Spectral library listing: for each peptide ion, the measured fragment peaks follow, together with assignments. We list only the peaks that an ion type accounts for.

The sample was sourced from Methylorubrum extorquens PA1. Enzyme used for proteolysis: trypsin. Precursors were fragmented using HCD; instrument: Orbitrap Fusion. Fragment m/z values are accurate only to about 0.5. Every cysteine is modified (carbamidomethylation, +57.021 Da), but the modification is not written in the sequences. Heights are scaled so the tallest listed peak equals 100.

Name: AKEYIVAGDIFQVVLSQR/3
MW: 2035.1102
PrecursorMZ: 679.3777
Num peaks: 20
120.14 61 imm(F)
136.20 11 imm(Y)
175.10 16 y1
200.21 18 b2
286.16 18 y2-NH3
303.08 19 y2 or b5 2+
390.36 34 y3
503.30 54 y4
602.44 100 y5
603.45 18 y5 iso1
605.35 18 b5
659.59 15 b12-H2O 2+
701.39 72 y6
702.50 13 y6 iso1
704.44 19 b6
829.52 38 y7
830.50 14 y7 iso1
832.45 11 b8
947.44 18 b9
1060.59 17 b10
Conf.: high

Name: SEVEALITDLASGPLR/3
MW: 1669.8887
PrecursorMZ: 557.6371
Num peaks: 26
175.15 10 y1
189.14 10 a2
199.11 7 b2-H2O
217.02 49 b2
316.15 9 b3
385.16 25 y3
386.12 5 y3 iso1
417.31 9 a4
427.31 6 b4-H2O
442.24 51 y4
443.23 11 y4 iso1
516.28 14 b5
529.38 100 y5
530.31 11 y5 iso1
600.35 83 y6
601.33 11 y6 iso1
611.45 15 b6-H2O
612.43 7 b6-H2O iso1
629.41 40 b6
713.50 9 y7
714.41 12 a7
742.56 15 b7
828.62 14 y8
929.59 18 y9
940.48 7 b9-H2O
958.58 5 b9
Conf.: high